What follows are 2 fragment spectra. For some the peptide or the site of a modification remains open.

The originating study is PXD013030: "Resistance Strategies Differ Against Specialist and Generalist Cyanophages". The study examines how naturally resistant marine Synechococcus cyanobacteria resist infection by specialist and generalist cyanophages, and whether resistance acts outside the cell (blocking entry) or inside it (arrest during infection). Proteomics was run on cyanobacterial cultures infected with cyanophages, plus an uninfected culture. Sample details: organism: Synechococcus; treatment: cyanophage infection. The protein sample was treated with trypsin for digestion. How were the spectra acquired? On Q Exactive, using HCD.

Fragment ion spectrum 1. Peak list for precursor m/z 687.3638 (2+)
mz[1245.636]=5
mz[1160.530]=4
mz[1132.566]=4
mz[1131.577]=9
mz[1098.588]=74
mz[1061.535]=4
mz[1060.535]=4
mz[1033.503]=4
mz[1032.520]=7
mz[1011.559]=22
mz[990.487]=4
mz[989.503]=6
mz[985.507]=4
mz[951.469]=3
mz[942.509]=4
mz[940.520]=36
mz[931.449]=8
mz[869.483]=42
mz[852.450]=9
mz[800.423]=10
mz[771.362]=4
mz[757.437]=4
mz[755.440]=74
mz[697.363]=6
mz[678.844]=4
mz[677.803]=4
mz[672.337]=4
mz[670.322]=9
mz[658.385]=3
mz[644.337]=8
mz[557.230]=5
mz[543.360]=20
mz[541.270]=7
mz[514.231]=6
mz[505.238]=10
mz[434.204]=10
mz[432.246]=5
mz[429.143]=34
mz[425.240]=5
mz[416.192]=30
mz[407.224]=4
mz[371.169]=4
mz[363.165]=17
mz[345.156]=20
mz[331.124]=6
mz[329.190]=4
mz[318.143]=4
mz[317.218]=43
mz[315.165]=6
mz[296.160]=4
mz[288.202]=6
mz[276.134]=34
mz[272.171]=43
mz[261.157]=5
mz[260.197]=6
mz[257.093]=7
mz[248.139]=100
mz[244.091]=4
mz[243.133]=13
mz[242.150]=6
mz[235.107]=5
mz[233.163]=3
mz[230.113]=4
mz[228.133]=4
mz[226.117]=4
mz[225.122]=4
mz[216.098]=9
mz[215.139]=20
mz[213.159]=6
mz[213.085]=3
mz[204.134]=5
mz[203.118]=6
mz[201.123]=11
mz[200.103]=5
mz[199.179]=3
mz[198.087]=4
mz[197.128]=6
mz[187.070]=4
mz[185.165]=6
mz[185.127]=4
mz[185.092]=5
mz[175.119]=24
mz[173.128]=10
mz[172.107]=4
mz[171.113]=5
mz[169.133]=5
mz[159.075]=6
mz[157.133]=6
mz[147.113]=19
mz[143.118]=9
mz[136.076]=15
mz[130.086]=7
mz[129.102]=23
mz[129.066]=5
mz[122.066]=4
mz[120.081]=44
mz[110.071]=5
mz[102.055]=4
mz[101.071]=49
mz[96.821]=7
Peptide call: (cam)-AFSAANPDAALIR
Confidence in the match: medium, 80%
Not ruled out: anything else - very low, 20%
Explained peaks: 101.071 -> a1; 120.081 -> imm(F); 129.066 -> b1; 157.133 -> internal AL-CO; 159.075 -> internal SA; 175.119 -> y1; 185.092 -> internal PD-CO; 185.127 -> internal AL; 187.070 -> internal DA; 213.085 -> internal PD; 230.113 -> internal SAA; 235.107 -> internal FS; 248.139 -> a2; 276.134 -> b2; 288.202 -> y2; 345.156 -> b3-H2O; 363.165 -> b3; 416.192 -> b4-H2O; 434.204 -> b4; 505.238 -> b5; 543.360 -> y5; 658.385 -> y6; 678.844 -> precursor-NH3++; 755.440 -> y7; 852.450 -> y8-NH3; 869.483 -> y8; 940.520 -> y9; 1011.559 -> y10; 1098.588 -> y11

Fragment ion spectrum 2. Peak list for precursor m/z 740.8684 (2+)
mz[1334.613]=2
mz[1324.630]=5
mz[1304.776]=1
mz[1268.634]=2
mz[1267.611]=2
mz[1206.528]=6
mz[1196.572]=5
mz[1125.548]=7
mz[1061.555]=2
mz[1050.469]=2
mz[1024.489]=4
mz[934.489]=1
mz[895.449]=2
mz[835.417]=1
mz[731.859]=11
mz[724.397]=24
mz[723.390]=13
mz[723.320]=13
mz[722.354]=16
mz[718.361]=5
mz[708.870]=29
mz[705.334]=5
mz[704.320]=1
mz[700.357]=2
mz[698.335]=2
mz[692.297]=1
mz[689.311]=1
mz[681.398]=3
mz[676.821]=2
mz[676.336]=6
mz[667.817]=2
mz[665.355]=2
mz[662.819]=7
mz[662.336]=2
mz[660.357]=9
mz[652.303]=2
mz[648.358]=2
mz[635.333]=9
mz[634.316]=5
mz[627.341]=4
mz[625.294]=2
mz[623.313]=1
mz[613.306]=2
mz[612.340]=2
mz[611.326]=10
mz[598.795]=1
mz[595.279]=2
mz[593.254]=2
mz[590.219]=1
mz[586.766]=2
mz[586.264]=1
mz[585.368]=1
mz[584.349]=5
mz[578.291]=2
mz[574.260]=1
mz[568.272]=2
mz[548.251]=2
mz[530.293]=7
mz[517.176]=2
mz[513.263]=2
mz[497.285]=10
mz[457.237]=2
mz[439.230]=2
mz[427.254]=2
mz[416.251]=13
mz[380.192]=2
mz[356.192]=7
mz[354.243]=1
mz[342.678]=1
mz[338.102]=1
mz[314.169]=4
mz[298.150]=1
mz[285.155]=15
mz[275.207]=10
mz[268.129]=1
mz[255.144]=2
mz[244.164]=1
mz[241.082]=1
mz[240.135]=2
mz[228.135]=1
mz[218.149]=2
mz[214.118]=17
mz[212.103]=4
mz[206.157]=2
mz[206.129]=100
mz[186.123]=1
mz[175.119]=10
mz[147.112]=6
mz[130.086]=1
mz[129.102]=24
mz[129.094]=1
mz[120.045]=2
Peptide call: (cam)-VGAATETEM(ox)KDKK
Confidence in the match: medium, 80%
Not ruled out: anything else - very low, 20%
Explained peaks: 129.102 -> a1; 130.086 -> y1-NH3; 147.112 -> y1; 186.123 -> a2; 214.118 -> b2; 275.207 -> y2; 285.155 -> b3; 356.192 -> b4; 439.230 -> b5-H2O; 457.237 -> b5; 568.272 -> b6-H2O; 598.795 -> y10++; 625.294 -> y11-H2O++; 634.316 -> y11++; 662.819 -> y12++; 665.355 -> y5; 667.817 -> b12++; 708.870 -> precursor-CH4SO++; 731.859 -> precursor-H2O++; 895.449 -> y7; 1024.489 -> y8; 1125.548 -> y9; 1196.572 -> y10; 1206.528 -> b11; 1267.611 -> y11; 1324.630 -> y12; 1334.613 -> b12